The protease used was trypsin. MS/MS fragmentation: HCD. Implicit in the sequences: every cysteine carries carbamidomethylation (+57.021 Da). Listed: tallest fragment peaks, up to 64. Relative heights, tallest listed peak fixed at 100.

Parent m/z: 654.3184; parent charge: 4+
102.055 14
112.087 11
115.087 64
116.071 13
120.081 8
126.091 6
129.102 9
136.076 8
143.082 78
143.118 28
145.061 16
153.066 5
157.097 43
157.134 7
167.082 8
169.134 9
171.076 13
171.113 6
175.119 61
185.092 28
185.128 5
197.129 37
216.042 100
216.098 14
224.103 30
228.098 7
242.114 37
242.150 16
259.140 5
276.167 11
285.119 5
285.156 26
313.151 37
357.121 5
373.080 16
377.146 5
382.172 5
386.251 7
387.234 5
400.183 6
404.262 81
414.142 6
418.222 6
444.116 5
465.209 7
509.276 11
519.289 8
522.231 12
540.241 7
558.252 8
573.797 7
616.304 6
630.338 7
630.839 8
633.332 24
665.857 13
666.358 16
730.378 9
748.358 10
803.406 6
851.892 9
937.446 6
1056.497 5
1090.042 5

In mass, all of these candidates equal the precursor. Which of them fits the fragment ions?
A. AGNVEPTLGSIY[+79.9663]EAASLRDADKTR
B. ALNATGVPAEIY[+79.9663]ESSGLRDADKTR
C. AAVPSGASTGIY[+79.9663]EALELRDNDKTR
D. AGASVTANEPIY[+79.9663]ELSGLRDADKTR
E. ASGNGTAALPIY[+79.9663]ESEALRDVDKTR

Best fit: C
Counting the matched b and y ions gives 4 for A, 5 for B, 14 for C, 4 for D and 5 for E.

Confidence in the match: probable
Peaks accounted for: immonium Y(ph) (216.042), y3 (404.262), b2 (143.082), a2 (115.087), y1 (175.119), PS-CO internal (157.097), PSG internal (242.114), VP internal (197.129), PSGA internal (313.151), PSG-H2O internal (224.103), PS internal (185.092), AV-CO internal (143.118), y5 (633.332), b3 (242.150), SG internal (145.061), y11^2 13C (666.358), Y[+79.9663]E internal (373.080), SGA internal (216.098), immonium E (102.055), y11^2 (665.857), immonium R-NH3 (112.087), y8^2 (509.276), y2 (276.167), y6 (748.358), y12^2 (730.378), VP-CO internal (169.134), y13^2 (851.892), immonium Y (136.076), y4 (519.289), y10^2 13C (630.839), PS-H2O internal (167.082), y9^2 (573.797), AL-CO internal (157.134), y10^2 (630.338), y3-H2O (386.251), GIY[+79.9663] internal (414.142), AV internal (171.113), PSGAS internal (400.183), y5-NH3 (616.304), AL internal (185.128), IY[+79.9663] internal (357.121), Y[+79.9663]EA internal (444.116), y2-NH3 (259.140), y3-NH3 (387.234)